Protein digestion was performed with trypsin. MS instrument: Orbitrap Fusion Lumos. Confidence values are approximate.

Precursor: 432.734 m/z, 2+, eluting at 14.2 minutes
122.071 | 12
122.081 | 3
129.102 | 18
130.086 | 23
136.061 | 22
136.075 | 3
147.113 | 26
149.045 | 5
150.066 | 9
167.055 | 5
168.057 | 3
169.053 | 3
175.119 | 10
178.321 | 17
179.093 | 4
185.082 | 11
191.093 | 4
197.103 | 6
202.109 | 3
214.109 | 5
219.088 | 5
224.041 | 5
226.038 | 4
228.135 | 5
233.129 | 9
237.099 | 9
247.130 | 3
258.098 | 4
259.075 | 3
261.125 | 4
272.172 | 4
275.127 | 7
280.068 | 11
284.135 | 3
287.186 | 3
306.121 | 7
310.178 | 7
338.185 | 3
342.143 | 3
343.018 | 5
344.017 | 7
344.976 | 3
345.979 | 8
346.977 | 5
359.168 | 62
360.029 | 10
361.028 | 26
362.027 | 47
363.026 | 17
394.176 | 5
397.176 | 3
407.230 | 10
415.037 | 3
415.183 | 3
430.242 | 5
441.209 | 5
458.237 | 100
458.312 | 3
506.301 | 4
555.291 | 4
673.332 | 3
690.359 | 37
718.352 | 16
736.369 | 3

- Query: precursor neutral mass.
  The value is 863.453 Da, the product of (m/z − 1.00728) and 2.

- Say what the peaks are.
  147.113  y1
310.178  y2
407.230  y3
506.301  y4
359.168  b3
458.237  b4
555.291  b5
718.352  b6
129.102  y1-H2O
130.086  y1-NH3
342.143  b3-NH3
441.209  b4-NH3
430.242  a4
690.359  a6
233.129  PY-CO internal
261.125  PY internal
136.075  imm. Y

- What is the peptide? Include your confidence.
  RSDVPYK (confidence 0.95)